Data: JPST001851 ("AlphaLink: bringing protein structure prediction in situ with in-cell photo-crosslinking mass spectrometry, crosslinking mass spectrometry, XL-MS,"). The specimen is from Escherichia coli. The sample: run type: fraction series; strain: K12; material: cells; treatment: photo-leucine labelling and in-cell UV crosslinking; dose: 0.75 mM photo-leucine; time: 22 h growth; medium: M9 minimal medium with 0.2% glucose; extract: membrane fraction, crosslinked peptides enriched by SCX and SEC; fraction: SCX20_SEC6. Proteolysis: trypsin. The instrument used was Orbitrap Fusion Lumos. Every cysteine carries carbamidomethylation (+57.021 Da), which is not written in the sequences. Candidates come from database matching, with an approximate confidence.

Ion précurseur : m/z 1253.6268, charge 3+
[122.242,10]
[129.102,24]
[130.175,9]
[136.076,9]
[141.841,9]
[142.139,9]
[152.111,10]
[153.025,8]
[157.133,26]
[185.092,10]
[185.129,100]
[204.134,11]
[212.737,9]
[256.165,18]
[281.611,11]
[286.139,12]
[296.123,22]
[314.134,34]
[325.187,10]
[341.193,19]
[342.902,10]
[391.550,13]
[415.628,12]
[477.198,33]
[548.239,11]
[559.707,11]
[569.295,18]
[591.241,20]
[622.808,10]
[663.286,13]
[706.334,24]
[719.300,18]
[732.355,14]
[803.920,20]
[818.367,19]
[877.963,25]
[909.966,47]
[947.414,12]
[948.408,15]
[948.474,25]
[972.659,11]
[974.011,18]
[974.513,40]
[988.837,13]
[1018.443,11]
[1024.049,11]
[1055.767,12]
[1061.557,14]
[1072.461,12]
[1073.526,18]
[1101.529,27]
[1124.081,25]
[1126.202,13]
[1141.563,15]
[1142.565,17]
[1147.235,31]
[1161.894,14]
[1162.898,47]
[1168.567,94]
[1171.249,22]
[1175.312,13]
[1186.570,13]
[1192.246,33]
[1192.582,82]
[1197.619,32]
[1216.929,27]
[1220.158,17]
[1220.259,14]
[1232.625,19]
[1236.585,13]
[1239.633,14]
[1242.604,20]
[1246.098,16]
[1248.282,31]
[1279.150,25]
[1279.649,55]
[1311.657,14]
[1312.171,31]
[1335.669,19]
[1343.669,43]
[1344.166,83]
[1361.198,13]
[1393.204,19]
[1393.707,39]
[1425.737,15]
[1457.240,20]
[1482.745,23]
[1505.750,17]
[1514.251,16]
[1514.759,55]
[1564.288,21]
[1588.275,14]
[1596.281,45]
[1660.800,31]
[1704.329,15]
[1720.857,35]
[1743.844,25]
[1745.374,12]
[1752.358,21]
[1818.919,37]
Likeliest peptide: LAAPSEYNQVEYFSNVKPDLFADVINKFM(ox)AHGK, high
Source protein: Cytochrome bo(3) ubiquinol oxidase subunit 2 (cyoA, P0ABJ1)
Position in protein: 254-286
Precursor neutral mass: 3757.859 Da
Explained peaks: {"y2": 204.134, "y3": 341.193, "y6": 706.334, "y8": 948.474, "y9": 1061.557, "y14++": 803.920, "y16": 1818.919, "y16++": 909.966, "y17++": 974.011, "y20++": 1124.081, "y21++": 1197.619, "y22++": 1279.150, "y23++": 1343.669, "y24++": 1393.204, "y25++": 1457.240, "y26++": 1514.251, "y30++": 1752.358, "y30+++": 1168.567, "y31+++": 1192.246, "b2": 185.129, "b3": 256.165, "b6": 569.295, "b7": 732.355, "b10": 1073.526, "b22++": 1242.604, "y1-H2O": 129.102, "y16-CH4SO++": 877.963, "y24-CH4SO++": 1361.198, "y26-NH3++": 1505.750, "y30-NH3++": 1743.844, "a2": 157.133, "internal ADV": 286.139, "internal PSE-H2O": 296.123, "internal PSE": 314.134, "internal PSEY": 477.198, "internal PSEYN": 591.241, "internal PSEYNQ": 719.300, "Imm-Y": 136.076, "y17++ M+1": 974.513, "y31+++ M+1": 1192.582, "y22++ M+1": 1279.649, "y23++ M+1": 1344.166, "y24++ M+1": 1393.707}